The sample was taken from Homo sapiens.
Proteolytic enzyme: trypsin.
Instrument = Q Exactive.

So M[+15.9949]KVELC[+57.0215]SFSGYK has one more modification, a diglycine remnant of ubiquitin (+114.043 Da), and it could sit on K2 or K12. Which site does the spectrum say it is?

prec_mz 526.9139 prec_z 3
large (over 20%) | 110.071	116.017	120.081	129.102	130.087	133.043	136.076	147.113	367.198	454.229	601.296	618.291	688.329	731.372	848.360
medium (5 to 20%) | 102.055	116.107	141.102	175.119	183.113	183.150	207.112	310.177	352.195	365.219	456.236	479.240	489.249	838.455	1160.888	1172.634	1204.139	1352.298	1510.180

The site is K2: M[+15.9949]K[+114.0429]VELC[+57.0215]SFSGYK. For y4 at 454.229, y6 at 688.329 and y7 at 848.360, K2 gives a match and placement on K12 gives none.

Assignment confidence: high, 99%
Fragment assignments: 102.055 is imm(E), 120.081 is imm(F), 129.102 is y1-H2O, 130.087 is y1-NH3, 133.043 is imm(C(cam)), 136.076 is imm(Y), 147.113 is y1, 310.177 is y2, 367.198 is y3, 454.229 is y4, 489.249 is b3, 601.296 is y5, 618.291 is b4, 688.329 is y6, 731.372 is b5, 848.360 is y7